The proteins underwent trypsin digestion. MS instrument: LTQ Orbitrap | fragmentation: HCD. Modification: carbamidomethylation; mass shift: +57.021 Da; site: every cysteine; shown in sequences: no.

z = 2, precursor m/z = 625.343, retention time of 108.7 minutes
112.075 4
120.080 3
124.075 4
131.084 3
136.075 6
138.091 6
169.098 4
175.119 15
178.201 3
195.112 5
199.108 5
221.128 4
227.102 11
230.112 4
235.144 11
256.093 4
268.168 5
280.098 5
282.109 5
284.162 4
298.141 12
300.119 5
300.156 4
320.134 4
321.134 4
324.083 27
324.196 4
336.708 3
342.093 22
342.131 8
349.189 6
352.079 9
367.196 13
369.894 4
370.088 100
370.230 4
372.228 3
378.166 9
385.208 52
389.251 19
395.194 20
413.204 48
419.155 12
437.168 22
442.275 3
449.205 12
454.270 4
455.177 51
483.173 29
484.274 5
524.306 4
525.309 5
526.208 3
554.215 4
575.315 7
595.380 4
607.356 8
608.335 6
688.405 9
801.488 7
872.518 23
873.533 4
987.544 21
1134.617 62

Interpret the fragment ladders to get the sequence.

The neutral mass calculated from the precursor m/z 625.343 and charge 2+ is 1248.671 Da.

y ladder, starting at 19.018 for water plus a proton, read from the C-terminus:
y1 175.119: +156.101 = R
y3 389.251: +214.132 = a mass that would fit L/I + T
y 575.315: +186.064 = a mass that would fit W, or A + D, or E + G
y 688.405: +113.090 = L/I
y 801.488: +113.083 = L/I
y 872.518: +71.030 = A
y 987.544: +115.026 = D
y 1134.617: +147.073 = F
Last y ion to whole peptide (MH+): 115.06 = S with the terminal +28.03

Start at 1.007 (a proton) and follow the b series from the N-terminus:
b 378.166: +377.159 = an unresolved gap
b 449.205: +71.039 = A

Putting the steps together: [Dimethyl]-SFDALL<gap 186.064><gap 214.132>R. This is not a full sequence. L stands for leucine or isoleucine, which have the same mass.

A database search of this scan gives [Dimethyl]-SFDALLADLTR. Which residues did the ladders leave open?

186.064 = AD (calculated 186.064)
214.132 = LT (calculated 214.132)
Total: 1248.671 Da calculated, 1248.671 Da from the precursor.

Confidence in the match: very likely
Assigned peaks: 120.080: imm(F), 175.119: y1, 235.144: a2, 300.156: internal-DAL, 372.228: y3-NH3, 378.166: b3, 389.251: y3, 449.205: b4, 575.315: y5, 688.405: y6, 801.488: y7, 872.518: y8, 987.544: y9, 1134.617: y10